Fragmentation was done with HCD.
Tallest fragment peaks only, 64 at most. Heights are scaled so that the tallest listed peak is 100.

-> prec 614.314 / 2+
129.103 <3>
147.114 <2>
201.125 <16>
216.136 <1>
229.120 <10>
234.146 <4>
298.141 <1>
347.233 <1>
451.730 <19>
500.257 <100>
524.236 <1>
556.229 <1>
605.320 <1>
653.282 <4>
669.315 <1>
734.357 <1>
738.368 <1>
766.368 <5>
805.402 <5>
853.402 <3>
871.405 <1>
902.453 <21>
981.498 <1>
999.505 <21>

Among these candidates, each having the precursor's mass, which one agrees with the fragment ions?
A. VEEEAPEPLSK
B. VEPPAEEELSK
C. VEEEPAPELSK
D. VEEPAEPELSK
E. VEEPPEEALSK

B
Matched b and y ions by option: 6 for A, 11 for B, 6 for C, 6 for D and 6 for E.

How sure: 99%
Assignments:
129.103 → y1-H2O
147.114 → y1
201.125 → a2
216.136 → y2-H2O
229.120 → b2
234.146 → y2
298.141 → internal PAE
347.233 → y3
451.730 → y8^2+
500.257 → y9^2+
524.236 → internal PPAEE
556.229 → internal PAEEE
605.320 → y5
653.282 → internal PPAEEE
669.315 → internal PAEEEL
734.357 → y6
805.402 → y7
902.453 → y8
981.498 → y9-H2O
999.505 → y9